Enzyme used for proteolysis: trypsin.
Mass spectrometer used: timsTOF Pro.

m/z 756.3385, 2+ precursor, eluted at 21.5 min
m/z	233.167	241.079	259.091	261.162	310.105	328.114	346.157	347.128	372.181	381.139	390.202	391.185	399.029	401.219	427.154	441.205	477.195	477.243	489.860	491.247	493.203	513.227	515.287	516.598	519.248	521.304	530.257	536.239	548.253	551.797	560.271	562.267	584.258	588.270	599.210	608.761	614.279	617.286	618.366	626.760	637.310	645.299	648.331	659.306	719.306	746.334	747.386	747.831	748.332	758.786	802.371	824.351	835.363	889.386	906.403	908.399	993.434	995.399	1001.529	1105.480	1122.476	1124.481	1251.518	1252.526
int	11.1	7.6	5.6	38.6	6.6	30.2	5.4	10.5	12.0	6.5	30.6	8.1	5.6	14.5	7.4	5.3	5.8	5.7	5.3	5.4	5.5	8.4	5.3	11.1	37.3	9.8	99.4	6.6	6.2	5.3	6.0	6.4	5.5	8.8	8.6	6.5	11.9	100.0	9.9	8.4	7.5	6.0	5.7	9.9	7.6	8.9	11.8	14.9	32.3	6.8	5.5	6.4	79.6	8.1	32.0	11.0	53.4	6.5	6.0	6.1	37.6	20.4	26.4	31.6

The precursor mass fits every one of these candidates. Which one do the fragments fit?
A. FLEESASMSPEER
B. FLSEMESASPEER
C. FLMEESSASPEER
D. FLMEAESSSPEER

A
Matched b and y fragment ions: 11 for A, 6 for B, 5 for C and 4 for D.

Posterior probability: 99%
Matched peaks: a2+ at 233.17, internal EE at 259.09, b2+ at 261.16, b3+ at 390.20, y4-NH3+ at 513.23, b4+ at 519.25, y4+ at 530.26, b5-H2O+ at 588.27, y5+ at 617.29, b6-H2O+ at 659.31, b7-H2O+ at 746.33, prec-NH3++ at 747.83, y6+ at 748.33, y7+ at 835.36, y8+ at 906.40, y9+ at 993.43, y10+ at 1122.48, y11+ at 1251.52, y11+ M+1 at 1252.53